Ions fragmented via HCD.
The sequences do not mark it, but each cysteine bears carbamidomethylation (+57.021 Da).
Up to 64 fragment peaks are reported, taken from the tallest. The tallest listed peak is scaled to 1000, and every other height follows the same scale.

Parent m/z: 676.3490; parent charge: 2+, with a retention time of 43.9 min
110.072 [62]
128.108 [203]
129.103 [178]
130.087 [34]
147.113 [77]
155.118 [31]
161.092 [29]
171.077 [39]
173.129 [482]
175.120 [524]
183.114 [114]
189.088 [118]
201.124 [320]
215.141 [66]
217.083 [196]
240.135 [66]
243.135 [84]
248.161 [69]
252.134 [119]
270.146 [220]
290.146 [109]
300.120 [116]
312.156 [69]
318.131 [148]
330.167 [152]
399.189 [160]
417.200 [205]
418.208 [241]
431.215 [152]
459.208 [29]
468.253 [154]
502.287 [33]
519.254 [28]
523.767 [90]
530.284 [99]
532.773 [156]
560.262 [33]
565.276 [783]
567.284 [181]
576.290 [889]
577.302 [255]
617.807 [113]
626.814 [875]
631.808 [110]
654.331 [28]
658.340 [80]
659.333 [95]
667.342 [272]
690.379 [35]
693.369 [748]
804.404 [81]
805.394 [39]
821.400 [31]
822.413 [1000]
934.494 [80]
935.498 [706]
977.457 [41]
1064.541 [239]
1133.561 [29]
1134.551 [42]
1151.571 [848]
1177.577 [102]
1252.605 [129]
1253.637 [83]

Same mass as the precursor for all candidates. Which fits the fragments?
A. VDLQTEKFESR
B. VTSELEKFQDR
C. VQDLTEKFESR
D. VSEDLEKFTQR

Option B.

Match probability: 0.99
Fragment matches: 161.092 internal TS-CO, 171.077 internal TS-H2O, 173.129 a2, 175.120 y1, 183.114 b2-H2O, 189.088 internal TS, 201.124 b2, 215.141 internal EL-CO, 217.083 internal SE, 243.135 internal EL, 270.146 b3-H2O, 290.146 y2, 300.120 internal TSE-H2O, 312.156 internal SEL-H2O, 318.131 internal TSE, 330.167 internal SEL, 399.189 b4-H2O, 417.200 b4, 418.208 y3, 431.215 internal TSEL, 459.208 internal SELE, 468.253 y7^2, 502.287 a5, 519.254 internal KFQD, 523.767 y8-H2O^2, 530.284 b5, 532.773 y8^2, 565.276 y4, 567.284 y9-H2O^2, 576.290 y9^2, 617.807 y10-H2O^2, 626.814 y10^2, 659.333 b6, 667.342 p-H2O^2, 693.369 y5, 804.404 y6-H2O, 805.394 y6-NH3, 822.413 y6, 934.494 b8, 935.498 y7, 1064.541 y8, 1133.561 y9-H2O, 1134.551 y9-NH3, 1151.571 y9, 1177.577 b10